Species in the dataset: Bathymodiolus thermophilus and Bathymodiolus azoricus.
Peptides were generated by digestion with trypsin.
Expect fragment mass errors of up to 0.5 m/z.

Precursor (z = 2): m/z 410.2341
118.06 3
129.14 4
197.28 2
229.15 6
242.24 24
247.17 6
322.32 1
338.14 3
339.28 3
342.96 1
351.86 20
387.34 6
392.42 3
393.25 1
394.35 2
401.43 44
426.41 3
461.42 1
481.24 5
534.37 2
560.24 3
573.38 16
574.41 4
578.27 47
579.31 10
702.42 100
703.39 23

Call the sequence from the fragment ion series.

The precursor, m/z 410.2341 with charge state 2+, has neutral mass 818.454 Da.

Reading from the C-terminal end, the y series starts at water plus a proton (19.018):
y1 118.06: +99.04 = V
y2 247.17: +129.11 = E
y ion 481.24: +234.07 = a stretch of undetermined residues
y ion 578.27: +97.03 = P
Step from the last y ion to MH+: 241.19 = a gap that may be K/Q + L/I (this step gives no order)

b series, reading in from the N-terminus, initial value a proton (1.007):
b2 242.24: +241.23 = a gap that may be K/Q + L/I (this step gives no order)
b3 339.28: +97.04 = P
b4 426.41: +87.13 = S
b5 573.38: +146.97 = F
b6 702.42: +129.04 = E
(MH+ - H2O) less the final b ion: 99.03 = V

So far the sequence reads (241.23 Da)PSFEV, with masses in place of the unread parts.

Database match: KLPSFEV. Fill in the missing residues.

The gap of 241.23 is KL, calculated 241.179.
The whole peptide comes to 818.454 Da, against 818.454 measured.

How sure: confident
Fragment annotation:
118.06 y1
229.15 y2-18
242.24 b2
247.17 y2
322.32 b3-17
339.28 b3
351.86 b6^2+
401.43 p-18^2+
426.41 b4
481.24 y4
560.24 y5-18
573.38 b5
574.41 b5 iso1
578.27 y5
579.31 y5 iso1
702.42 b6
703.39 b6 iso1